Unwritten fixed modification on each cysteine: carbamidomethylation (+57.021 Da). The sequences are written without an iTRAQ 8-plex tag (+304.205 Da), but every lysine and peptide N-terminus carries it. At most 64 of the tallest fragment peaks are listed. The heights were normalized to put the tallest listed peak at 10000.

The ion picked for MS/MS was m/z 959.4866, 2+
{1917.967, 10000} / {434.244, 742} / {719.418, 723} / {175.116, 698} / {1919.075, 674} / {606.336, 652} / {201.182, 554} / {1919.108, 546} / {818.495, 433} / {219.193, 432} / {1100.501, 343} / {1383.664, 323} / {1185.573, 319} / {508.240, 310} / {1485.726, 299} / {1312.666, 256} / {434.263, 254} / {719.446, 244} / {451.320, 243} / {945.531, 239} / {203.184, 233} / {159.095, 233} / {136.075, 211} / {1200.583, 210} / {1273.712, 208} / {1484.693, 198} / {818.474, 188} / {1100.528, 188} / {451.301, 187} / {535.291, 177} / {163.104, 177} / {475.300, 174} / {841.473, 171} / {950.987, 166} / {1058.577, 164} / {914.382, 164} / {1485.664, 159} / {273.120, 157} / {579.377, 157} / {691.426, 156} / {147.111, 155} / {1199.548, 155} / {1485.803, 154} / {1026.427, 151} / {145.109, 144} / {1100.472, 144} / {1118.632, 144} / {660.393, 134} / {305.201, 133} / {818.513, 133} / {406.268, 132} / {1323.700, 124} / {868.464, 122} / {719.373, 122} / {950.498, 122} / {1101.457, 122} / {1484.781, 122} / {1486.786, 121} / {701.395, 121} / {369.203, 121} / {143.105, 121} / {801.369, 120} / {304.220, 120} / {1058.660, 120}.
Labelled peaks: 136.075 = immonium Y, 175.116 = y(1), 273.120 = y(2)-NH3, 406.268 = a(1), 434.263 = b(1), 508.240 = y(4), 535.291 = b(2), 606.336 = b(3), 691.426 = a(4), 701.395 = b(4)-H2O, 719.418 = b(4), 818.495 = b(5), 914.382 = y(7), 950.498 = p-H2O^2, 950.987 = p-NH3^2, 1100.472 = y(8), 1118.632 = b(7), 1199.548 = y(9), 1383.664 = y(11), 1484.693 = y(12)
Candidates:
  ETALVWNYEFADR	firm
Theoretical neutral mass: 1916.9575 Da
Precursor error: +0.6 ppm
Matched intensity: 22%
Cleavages seen: 9 of 12
Taxon: Arachis hypogaea

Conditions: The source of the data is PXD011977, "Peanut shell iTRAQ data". Taxon: Arachis hypogaea. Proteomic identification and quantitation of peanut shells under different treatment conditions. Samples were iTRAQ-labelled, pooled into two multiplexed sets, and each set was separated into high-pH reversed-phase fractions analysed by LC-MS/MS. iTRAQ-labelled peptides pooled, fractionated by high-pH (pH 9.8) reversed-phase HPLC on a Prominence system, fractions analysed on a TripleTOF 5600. Conditions of this sample: run type: fraction series; material: shell; extract: high-pH reversed-phase peptide fraction; itraq channels: mixed treatment conditions. Enzyme: trypsin. Which instrument? TripleTOF 5600.